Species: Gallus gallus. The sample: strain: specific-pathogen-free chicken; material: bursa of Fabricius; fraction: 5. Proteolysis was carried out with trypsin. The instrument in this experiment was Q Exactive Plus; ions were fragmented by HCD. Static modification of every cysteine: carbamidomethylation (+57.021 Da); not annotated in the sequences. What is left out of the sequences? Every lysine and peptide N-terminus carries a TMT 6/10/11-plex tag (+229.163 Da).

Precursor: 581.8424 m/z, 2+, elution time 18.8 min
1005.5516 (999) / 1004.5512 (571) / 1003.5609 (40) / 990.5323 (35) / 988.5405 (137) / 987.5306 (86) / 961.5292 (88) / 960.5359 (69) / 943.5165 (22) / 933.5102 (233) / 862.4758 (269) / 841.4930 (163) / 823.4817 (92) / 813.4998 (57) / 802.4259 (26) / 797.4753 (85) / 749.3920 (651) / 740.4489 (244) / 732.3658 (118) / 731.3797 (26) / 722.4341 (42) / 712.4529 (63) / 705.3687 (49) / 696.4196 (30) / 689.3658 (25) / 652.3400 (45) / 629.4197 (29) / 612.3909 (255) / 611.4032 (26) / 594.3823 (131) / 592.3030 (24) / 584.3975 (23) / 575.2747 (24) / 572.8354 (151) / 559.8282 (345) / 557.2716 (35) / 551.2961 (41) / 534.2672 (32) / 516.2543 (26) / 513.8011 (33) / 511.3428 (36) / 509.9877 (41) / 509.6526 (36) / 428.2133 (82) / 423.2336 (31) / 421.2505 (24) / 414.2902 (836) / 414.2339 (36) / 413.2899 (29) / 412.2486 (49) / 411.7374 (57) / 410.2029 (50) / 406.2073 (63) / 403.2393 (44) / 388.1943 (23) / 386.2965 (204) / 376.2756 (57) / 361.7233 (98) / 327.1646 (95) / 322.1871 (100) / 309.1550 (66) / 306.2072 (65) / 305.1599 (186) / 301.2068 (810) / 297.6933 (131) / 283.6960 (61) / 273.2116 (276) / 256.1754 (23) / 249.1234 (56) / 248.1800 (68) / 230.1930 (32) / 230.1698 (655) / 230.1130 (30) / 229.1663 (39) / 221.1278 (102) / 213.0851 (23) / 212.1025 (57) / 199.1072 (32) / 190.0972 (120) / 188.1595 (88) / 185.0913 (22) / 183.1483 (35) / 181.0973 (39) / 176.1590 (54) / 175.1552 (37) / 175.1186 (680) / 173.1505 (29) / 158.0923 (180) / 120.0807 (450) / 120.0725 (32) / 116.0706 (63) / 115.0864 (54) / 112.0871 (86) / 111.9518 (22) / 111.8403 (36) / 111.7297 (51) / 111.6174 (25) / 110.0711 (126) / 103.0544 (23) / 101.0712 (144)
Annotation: {"101.0712": "Imm-Q", "112.0871": "Imm-R-NH3", "120.0807": "Imm-F", "158.0923": "y1-NH3+", "175.1186": "y1+", "181.0973": "internal PT-H2O", "199.1072": "internal PT", "212.1025": "internal TQ-H2O", "221.1278": "internal TF-CO", "230.1130": "internal TQ", "230.1698": "intact tag", "249.1234": "internal TF", "273.2116": "a1+", "301.2068": "b1+", "305.1599": "y2-NH3+", "309.1550": "internal PTQ-H2O", "322.1871": "y2+", "327.1646": "internal PTQ", "386.2965": "a2+", "406.2073": "y3-NH3+", "414.2902": "b2+", "423.2336": "y3+", "428.2133": "internal PTQT", "511.3428": "b3+", "534.2672": "y4-NH3+", "551.2961": "y4+", "572.8354": "prec-H2O++", "584.3975": "a4+", "594.3823": "b4-H2O+", "612.3909": "b4+", "652.3400": "y5+", "712.4529": "a5+", "722.4341": "b5-H2O+", "731.3797": "y6-H2O+", "732.3658": "y6-NH3+", "740.4489": "b5+", "749.3920": "y6+", "813.4998": "a6+", "823.4817": "b6-H2O+", "841.4930": "b6+", "862.4758": "y7+"}
Putative peptide: ALPTQTFR
Posterior probability: 99%
Alternative assignments: none close
PTMs: only the fixed ones
Monoisotopic mass: 1161.6709 Da
Precursor error: -0.6 ppm
Matched intensity: 61%
Cleavages seen: 7 of 7
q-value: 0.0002
From protein: Capping protein regulator and myosin 1 linker 2 (RLTPR, A0A8V0ZPC8)
Stretches of unproven order: none